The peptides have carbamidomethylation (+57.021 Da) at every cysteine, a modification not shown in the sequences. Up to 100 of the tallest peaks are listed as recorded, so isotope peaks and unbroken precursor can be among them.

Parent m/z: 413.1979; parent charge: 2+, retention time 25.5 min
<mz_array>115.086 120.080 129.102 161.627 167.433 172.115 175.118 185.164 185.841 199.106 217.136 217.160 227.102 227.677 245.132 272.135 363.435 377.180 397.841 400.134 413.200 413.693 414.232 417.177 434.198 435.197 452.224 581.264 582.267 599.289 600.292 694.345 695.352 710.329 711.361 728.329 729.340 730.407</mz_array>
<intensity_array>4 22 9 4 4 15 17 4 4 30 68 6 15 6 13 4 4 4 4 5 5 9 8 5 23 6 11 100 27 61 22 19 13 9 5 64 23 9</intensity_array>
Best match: MLFGSDR
Probability correct: 0.99
Molecular formula: C35H56N10O11S | Precursor mass error: -4.6 ppm | Bonds covered: 5 of 6 | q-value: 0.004 | Protein: Glutathione S-transferase kappa 1 (GSTK1, Q9Y2Q3) | Organism: Homo sapiens | Precursor neutral mass: 824.381 Da | Cleavage: one end was not made by the enzyme | Order taken from the database: S5-D6
What each peak is:
* 175.118 = y1
* 377.180 = y3
* 434.198 = y4
* 581.264 = y5
* 694.345 = y6
* 245.132 = b2
* 272.135 = y2-H2O
* 417.177 = y4-NH3
* 217.136 = a2
* 413.200 = prec^2+
* 120.080 = F immonium
* 435.197 = y4 M+1
* 582.267 = y5 M+1
* 695.352 = y6 M+1

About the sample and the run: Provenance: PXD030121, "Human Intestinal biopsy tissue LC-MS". Material from Homo sapiens was analysed. Experimental condition: material: colon biopsy tissue; clinical group: severe ulcerative colitis; treatment: none (no infliximab history). Protease for the digest: trypsin. The peptide ions were fragmented by HCD; the mass spectrometer was Orbitrap Exploris 480.